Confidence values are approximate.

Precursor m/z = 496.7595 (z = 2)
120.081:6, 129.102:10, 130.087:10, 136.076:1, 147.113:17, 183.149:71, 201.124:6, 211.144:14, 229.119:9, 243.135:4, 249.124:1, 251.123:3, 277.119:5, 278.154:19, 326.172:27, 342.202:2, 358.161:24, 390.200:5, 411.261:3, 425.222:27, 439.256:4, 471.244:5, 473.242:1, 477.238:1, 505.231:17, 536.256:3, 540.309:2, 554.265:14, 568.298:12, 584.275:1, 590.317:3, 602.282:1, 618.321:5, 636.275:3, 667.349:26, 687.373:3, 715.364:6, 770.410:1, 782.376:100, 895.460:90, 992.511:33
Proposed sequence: PLDIEFMK
Probability correct: 99%
Next best: none in contention
Modifications: none | Precursor mass error: -0.4 ppm | Share of listed intensity explained: 96% | Bond coverage: 7 of 7 | Precursor neutral mass: 991.504 Da | Order not fixed by the main ion series: none
Peak assignments:
mz,ion
782.376,y6
895.460,y7
183.149,a2
992.511,precursor
425.222,y3
326.172,b3
667.349,y5
358.161,int DIE
278.154,y2
505.231,int DIEF
147.113,y1
211.144,b2
554.265,y4
568.298,b5
129.102,y1-18
130.087,y1-17
229.119,int LD
715.364,b6
120.081,immonium F
201.124,int LD-28
277.119,int EF
471.244,int LDIE
390.200,int IEF
439.256,b4
243.135,int IE
411.261,a4
536.256,y4-18
687.373,a6
342.202,int LDI
249.124,int EF-28

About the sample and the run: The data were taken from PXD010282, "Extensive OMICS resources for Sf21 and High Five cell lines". Species listed for the study: Spodoptera frugiperda and Trichoplusia ni. Sample details: strain: High Five; material: cells; extract: tryptic peptides, high pH reversed-phase prefractionated; method: MaxQuant Andromeda peak list, HCD FTMS. enzyme=trypsin. Fragment peaks have been charge-reduced to 1+ wherever their charge could be determined.